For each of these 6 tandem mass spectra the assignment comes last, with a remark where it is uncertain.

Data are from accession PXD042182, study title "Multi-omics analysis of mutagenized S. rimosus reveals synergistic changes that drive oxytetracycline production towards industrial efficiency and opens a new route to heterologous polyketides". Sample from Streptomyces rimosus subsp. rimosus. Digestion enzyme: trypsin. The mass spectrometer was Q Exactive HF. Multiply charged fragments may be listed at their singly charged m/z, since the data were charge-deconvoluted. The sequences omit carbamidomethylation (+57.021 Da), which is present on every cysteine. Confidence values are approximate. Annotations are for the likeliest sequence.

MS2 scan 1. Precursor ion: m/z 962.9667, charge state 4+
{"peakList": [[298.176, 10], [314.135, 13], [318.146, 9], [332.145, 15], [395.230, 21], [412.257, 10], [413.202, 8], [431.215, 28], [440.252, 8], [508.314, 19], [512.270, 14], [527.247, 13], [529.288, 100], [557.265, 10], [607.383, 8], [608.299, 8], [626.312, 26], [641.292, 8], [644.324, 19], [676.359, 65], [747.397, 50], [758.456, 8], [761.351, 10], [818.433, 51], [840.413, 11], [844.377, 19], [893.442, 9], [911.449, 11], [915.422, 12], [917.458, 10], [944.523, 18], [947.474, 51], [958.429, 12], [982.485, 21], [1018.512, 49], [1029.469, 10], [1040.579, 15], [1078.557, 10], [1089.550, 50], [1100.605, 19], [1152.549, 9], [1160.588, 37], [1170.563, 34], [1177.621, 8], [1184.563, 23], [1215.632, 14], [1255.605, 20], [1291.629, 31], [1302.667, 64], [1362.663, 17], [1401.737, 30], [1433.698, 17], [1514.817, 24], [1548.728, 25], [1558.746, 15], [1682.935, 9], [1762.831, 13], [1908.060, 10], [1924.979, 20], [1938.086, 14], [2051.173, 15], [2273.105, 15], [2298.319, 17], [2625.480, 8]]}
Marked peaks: 529.29 -> y4+; 676.36 -> y5+; 747.40 -> y6+; 818.43 -> y7+; 947.47 -> y8+; 1018.51 -> y9+; 1089.55 -> y10+; 1160.59 -> y11+; 1291.63 -> y12+; 1362.66 -> y13+; 1433.70 -> y14+; 1548.73 -> y15+; 1762.83 -> y17+; 2273.11 -> y23+; 332.15 -> b3+; 431.22 -> b4+; 644.32 -> b6+; 1170.56 -> b12+; 314.14 -> b3-H2O+; 413.20 -> b4-H2O+; 512.27 -> b5-H2O+; 626.31 -> b6-H2O+; 1152.55 -> b12-H2O+; 1558.75 -> b16-H2O+; 298.18 -> int PLS; 440.25 -> int PLSAA; 527.25 -> int PATGEA
Proposed sequence: TTEVVNPATGEAYATAPLSAAADVDAAMAAAEAAFPAWR
Confidence in the match: very strong, 99%
Formula: C169H258N44O57S; Precursor error: +0.4 ppm; Explained intensity: 58%

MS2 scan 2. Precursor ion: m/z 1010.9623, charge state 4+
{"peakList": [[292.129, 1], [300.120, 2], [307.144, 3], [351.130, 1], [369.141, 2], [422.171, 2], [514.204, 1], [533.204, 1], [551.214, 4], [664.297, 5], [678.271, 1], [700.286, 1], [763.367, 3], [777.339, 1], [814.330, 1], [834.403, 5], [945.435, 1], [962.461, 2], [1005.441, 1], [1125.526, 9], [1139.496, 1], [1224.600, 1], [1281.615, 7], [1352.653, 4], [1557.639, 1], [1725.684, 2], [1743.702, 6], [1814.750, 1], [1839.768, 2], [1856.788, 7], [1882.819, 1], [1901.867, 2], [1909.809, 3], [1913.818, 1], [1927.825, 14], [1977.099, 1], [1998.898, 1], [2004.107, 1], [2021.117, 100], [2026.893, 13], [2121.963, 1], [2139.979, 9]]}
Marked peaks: 307.14 -> y2+; 422.17 -> y3+; 551.21 -> y4+; 664.30 -> y5+; 763.37 -> y6+; 834.40 -> y7+; 962.46 -> y8+; 1125.53 -> y9+; 1224.60 -> y10+; 1281.62 -> y11+; 1352.65 -> y12+; 1901.87 -> y17+; 514.20 -> b5+; 700.29 -> b6+; 814.33 -> b7+; 1557.64 -> b13+; 1743.70 -> b15+; 1856.79 -> b16+; 1927.83 -> b17+; 2026.89 -> b18+; 2139.98 -> b19+; 533.20 -> y4-H2O+; 945.44 -> y8-NH3+; 1725.68 -> b15-H2O+; 1839.77 -> b16-NH3+; 1909.81 -> b17-H2O+; 1005.44 -> b18-NH3++; 2121.96 -> b19-H2O+; 1998.90 -> a18+; 292.13 -> int YQ; 300.12 -> int PDS
Proposed sequence: TSGHMWNKDDQEQDALAVIPDSSYAGVYQAVIEDCK
Confidence in the match: very strong, 99%
Formula: C173H262N46O62S2; Precursor error: -0.1 ppm; Explained intensity: 51%

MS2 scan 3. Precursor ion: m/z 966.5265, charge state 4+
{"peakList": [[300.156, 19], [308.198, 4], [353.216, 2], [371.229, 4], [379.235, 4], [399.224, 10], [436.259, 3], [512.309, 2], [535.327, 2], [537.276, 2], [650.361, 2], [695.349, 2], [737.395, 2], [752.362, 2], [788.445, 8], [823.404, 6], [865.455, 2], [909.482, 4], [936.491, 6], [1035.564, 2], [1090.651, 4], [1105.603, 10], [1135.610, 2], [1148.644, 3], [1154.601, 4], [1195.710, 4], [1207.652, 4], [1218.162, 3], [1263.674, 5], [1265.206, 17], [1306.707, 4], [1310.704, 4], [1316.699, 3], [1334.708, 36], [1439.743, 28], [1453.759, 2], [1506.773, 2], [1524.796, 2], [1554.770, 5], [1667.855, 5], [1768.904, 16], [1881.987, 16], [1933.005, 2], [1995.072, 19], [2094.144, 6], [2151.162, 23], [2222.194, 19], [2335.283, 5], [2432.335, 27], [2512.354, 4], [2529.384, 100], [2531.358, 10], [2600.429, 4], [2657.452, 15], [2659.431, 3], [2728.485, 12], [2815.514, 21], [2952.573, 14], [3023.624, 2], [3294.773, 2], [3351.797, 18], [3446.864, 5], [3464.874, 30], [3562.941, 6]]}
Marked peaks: 788.45 -> y7+; 1154.60 -> y11+; 1310.70 -> y12+; 1439.74 -> y13+; 1554.77 -> y14+; 1667.86 -> y15+; 1768.90 -> y16+; 1881.99 -> y17+; 1995.07 -> y18+; 2094.14 -> y19+; 2151.16 -> y20+; 2222.19 -> y21+; 2335.28 -> y22+; 2432.34 -> y23+; 2529.38 -> y24+; 1265.21 -> y24++; 2600.43 -> y25+; 2657.45 -> y26+; 2728.49 -> y27+; 2815.51 -> y28+; 2952.57 -> y29+; 3023.62 -> y30+; 3294.77 -> y33+; 3351.80 -> y34+; 3464.87 -> y35+; 300.16 -> b3+; 399.22 -> b4+; 512.31 -> b5+; 1135.61 -> b12+; 1263.67 -> b14+; 1334.71 -> b15+; 2512.35 -> y24-NH3+; 3446.86 -> y35-H2O+; 1316.70 -> b15-H2O+; 371.23 -> a4+; 1306.71 -> a15+; 308.20 -> int PPI; 379.24 -> int APPI; 436.26 -> int PPIAG; 535.33 -> int PPIAGV
Proposed sequence: ADLVIGSLAAHSAGAPPIAGVLLTLDERPGPDIMALANR
Confidence in the match: very strong, 99%
Formula: C170H284N48O52S; Precursor error: -0.2 ppm; Explained intensity: 86%

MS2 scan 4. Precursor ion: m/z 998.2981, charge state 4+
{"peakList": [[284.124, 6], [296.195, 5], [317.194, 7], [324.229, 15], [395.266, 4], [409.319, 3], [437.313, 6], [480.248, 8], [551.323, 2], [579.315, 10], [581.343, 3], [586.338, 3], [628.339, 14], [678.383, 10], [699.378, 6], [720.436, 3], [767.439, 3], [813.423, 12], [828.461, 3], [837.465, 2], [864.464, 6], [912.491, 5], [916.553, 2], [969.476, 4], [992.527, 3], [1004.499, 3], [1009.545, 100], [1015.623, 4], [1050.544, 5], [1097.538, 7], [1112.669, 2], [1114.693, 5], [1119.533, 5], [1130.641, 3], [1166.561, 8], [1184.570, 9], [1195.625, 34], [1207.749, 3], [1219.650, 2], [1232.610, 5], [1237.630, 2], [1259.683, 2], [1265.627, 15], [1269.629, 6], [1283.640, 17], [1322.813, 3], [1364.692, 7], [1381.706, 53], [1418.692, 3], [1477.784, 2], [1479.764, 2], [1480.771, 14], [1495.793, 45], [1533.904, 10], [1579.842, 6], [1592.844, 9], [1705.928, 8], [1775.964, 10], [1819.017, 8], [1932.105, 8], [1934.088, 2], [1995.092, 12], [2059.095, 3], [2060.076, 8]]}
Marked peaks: 317.19 -> y3+; 628.34 -> y6+; 699.38 -> y7+; 813.42 -> y8+; 912.49 -> y9+; 1009.55 -> y10+; 1195.63 -> y11+; 1381.71 -> y12+; 1480.77 -> y13+; 1579.84 -> y14+; 1775.96 -> y16+; 2059.10 -> y19+; 969.48 -> b9+; 1097.54 -> b10+; 1184.57 -> b11+; 1283.64 -> b12+; 1495.79 -> b14+; 1592.84 -> b15+; 1705.93 -> b16+; 1819.02 -> b17+; 1932.11 -> b18+; 992.53 -> y10-NH3+; 1166.56 -> b11-H2O+; 1265.63 -> b12-H2O+; 1364.69 -> b13-H2O+; 1477.78 -> b14-H2O+; 284.12 -> int PDA; 296.20 -> int PVV; 324.23 -> int LPL; 395.27 -> int PVVV; 437.31 -> int LPLL; 480.25 -> int PDAPV; 579.32 -> int PDAPVV; 581.34 -> int PVVVW; 2060.08 -> y19+ isotope
Proposed sequence: LYGEAINHAQSVVLPLLLPDAPVVVWWPVNAPVDAAR
Confidence in the match: very strong, 99%
Formula: C188H289N47O49; Precursor error: +1.6 ppm; Explained intensity: 80%

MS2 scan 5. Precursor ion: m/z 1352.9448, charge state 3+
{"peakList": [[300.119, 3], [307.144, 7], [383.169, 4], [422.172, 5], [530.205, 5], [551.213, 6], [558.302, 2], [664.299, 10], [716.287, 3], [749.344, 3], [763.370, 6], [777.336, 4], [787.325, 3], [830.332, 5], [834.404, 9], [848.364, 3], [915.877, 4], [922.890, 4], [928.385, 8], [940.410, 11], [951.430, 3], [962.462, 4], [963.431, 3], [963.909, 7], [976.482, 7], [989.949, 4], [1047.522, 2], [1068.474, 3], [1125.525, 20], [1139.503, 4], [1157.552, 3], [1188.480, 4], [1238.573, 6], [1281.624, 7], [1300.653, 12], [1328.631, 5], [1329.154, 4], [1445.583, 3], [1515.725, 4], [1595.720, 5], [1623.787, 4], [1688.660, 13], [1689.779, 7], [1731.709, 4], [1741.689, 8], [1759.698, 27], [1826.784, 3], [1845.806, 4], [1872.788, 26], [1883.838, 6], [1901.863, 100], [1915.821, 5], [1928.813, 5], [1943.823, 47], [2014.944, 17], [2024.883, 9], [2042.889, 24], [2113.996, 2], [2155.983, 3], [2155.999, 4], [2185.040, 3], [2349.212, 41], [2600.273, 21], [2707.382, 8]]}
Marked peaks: 307.14 -> y2+; 422.17 -> y3+; 551.21 -> y4+; 664.30 -> y5+; 763.37 -> y6+; 834.40 -> y7+; 962.46 -> y8+; 1125.53 -> y9+; 1281.62 -> y11+; 1515.73 -> y13+; 1689.78 -> y15+; 1901.86 -> y17+; 951.43 -> y17++; 2014.94 -> y18+; 2114.00 -> y19+; 2185.04 -> y20+; 383.17 -> b4+; 530.21 -> b5+; 716.29 -> b6+; 830.33 -> b7+; 1188.48 -> b10+; 1445.58 -> b12+; 787.33 -> b13++; 1688.66 -> b14+; 1759.70 -> b15+; 1872.79 -> b16+; 1943.82 -> b17+; 2042.89 -> b18+; 2155.98 -> b19+; 1883.84 -> y17-H2O+; 940.41 -> b8-H2O+; 1741.69 -> b15-H2O+; 928.39 -> b16-NH3++; 963.91 -> b17-NH3++; 2024.88 -> b18-H2O+; 1731.71 -> a15+; 1915.82 -> a17+; 300.12 -> int PDS
Proposed sequence: TSGHM(ox)WNKDDQEQDALAVIPDSSYAGVYQAVIEDCK
Confidence in the match: very strong, 99%
Formula: C173H262N46O63S2; Precursor error: -0.7 ppm; Explained intensity: 72%

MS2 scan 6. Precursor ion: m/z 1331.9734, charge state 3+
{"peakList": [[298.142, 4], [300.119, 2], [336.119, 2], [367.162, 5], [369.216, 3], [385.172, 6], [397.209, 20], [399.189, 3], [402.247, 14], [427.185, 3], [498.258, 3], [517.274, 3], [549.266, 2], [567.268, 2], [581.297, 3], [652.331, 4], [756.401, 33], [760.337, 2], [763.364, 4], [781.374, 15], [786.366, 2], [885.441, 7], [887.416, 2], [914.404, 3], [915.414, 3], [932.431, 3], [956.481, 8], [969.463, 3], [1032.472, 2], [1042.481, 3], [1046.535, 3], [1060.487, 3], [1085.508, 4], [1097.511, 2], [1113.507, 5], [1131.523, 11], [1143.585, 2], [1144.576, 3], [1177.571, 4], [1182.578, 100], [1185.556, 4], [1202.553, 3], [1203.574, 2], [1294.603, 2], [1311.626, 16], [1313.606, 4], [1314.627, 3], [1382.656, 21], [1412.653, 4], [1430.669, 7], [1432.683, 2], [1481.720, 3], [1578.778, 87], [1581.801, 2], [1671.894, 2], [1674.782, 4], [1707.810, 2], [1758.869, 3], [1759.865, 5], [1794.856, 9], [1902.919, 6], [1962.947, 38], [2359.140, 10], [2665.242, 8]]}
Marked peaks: no ion series assigned
Proposed sequence: no reliable match